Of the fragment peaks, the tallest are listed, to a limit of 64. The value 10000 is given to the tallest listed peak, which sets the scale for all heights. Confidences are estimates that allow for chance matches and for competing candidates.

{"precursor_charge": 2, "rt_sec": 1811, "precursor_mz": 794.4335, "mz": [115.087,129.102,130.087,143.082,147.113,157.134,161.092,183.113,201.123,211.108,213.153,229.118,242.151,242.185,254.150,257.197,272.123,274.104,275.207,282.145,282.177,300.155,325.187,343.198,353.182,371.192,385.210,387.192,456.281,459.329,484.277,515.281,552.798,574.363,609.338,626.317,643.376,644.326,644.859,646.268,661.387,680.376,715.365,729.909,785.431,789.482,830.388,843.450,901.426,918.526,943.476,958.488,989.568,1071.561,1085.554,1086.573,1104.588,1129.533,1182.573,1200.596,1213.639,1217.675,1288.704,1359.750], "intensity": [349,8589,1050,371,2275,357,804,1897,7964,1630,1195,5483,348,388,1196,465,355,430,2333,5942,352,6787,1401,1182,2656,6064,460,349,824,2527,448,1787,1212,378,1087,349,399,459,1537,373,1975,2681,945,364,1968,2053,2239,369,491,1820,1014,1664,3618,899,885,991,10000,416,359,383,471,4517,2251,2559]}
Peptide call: EVAAIDAEKSDALKK, probability 99%
Modified residues: none
Molecular formula: C68H118N18O25
Theoretical neutral mass: 1586.8516 Da
Intensity explained: 83%
Protein match: Uncharacterized protein (DPMN_117771, A0A9D4JPL9)
Position in protein: 564-578
Measured neutral mass: 1586.852 Da
Stretches of unproven order: A12-L13
Fragment assignments:
115.09 int(AA-CO)
129.10 y1-H2O
130.09 y1-NH3
143.08 int(AA)
147.11 y1
201.12 a2
211.11 b2-H2O
229.12 b2
242.15 int(VAA)
242.19 int(LK)
257.20 y2-H2O
274.10 int(SDA)
275.21 y2
282.15 b3-H2O
300.16 b3
343.20 a4
353.18 b4-H2O
371.19 b4
456.28 a5
459.33 y4
484.28 b5
552.80 y10++
574.36 y5
609.34 y11++
643.38 y6-H2O
644.86 y12++
661.39 y6
680.38 y13++
729.91 y14++
785.43 precursor-H2O++
789.48 y7
918.53 y8
989.57 y9
1086.57 y10-H2O
1104.59 y10
1129.53 b11
1182.57 b12-H2O
1217.68 y11
1288.70 y12
1359.75 y13

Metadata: Derived from Dreissena polymorpha. The digestion used trypsin. Instrument | Q Exactive HF.